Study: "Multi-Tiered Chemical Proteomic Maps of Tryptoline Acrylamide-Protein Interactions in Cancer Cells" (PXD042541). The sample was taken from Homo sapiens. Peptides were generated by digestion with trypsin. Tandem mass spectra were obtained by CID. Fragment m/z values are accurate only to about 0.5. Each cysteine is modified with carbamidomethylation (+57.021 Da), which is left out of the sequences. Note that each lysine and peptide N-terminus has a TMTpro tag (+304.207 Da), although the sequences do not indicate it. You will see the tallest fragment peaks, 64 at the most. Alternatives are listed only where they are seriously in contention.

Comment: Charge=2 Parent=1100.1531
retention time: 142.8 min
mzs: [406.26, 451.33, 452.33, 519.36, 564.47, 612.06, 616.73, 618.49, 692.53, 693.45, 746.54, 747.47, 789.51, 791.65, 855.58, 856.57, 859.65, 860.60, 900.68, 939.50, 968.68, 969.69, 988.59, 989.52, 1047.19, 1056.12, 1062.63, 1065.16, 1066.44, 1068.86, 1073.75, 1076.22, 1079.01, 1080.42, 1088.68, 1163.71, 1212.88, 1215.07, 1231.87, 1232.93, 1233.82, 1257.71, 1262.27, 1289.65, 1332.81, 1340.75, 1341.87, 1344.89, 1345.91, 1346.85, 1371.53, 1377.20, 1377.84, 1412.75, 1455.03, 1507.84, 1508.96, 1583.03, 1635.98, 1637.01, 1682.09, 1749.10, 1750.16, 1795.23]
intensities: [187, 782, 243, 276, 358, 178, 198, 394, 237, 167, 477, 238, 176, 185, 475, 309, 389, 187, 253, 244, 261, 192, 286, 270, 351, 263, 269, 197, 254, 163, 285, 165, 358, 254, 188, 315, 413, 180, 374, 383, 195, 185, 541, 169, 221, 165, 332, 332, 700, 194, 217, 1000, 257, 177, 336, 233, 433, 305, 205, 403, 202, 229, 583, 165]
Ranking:
* TIVQLENEIYQIK: very high
Mods: only the fixed ones | Molecular formula: C88[13C]14H169N19[15N]4O29 | Theoretical neutral mass: 2198.2808 Da | Bond coverage: 11 of 12 | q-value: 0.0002 | Stretches of unproven order: N7-E8
Assigned peaks:
ion	m/z
y(1)	451.33
y(2)	564.47
y(3)	692.53
y(4)	855.58
y(5)	968.68
y(8)	1340.75
y(10)++	791.65
b(1)	406.26
b(2)	519.36
b(3)	618.49
b(4)	746.54
b(5)	859.65
b(6)	988.59
b(8)	1231.87
b(9)	1344.89
b(10)	1507.84
b(11)	1635.98
b(12)	1749.10
y(1) M+1	452.33
b(4) M+1	747.47
y(4) M+1	856.57
b(5) M+1	860.60
y(5) M+1	969.69